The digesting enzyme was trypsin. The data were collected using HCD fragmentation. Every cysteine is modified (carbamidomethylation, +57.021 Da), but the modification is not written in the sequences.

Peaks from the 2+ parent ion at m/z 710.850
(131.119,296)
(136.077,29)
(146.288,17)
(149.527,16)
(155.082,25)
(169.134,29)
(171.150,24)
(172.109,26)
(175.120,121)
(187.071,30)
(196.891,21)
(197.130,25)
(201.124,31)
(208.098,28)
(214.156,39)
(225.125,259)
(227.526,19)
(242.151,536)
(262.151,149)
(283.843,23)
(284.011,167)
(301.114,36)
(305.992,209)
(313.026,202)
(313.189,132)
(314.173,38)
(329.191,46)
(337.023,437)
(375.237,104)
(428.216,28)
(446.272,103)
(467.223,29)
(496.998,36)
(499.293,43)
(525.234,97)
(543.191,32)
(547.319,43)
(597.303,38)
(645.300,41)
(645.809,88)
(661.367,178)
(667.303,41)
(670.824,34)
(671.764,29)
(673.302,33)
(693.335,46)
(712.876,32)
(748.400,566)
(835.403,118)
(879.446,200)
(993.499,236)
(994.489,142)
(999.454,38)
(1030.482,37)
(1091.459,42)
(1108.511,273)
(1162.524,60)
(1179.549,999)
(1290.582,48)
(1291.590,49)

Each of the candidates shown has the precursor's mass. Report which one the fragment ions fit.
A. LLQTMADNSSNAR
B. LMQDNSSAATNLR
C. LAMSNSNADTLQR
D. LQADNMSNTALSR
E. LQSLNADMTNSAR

The peptide is LQADNMSNTALSR (D). The matched b and y ions number 1 for A, 1 for B, 1 for C, 14 for D and 3 for E.

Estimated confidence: very high
Assignments: 175.120 -> y1+, 187.071 -> int. AD, 201.124 -> int. LS, 214.156 -> a2+, 225.125 -> b2-NH3+, 242.151 -> b2+, 262.151 -> y2+, 301.114 -> int. ADN, 313.189 -> b3+, 375.237 -> y3+, 428.216 -> b4+, 446.272 -> y4+, 525.234 -> b5-NH3+, 547.319 -> y5+, 645.300 -> y12-H2O++, 661.367 -> y6+, 673.302 -> b6+, 748.400 -> y7+, 879.446 -> y8+, 1108.511 -> y10+, 1162.524 -> y11-NH3+, 1179.549 -> y11+, 1290.582 -> y12-NH3+, 1291.590 -> y12-NH3+ isotope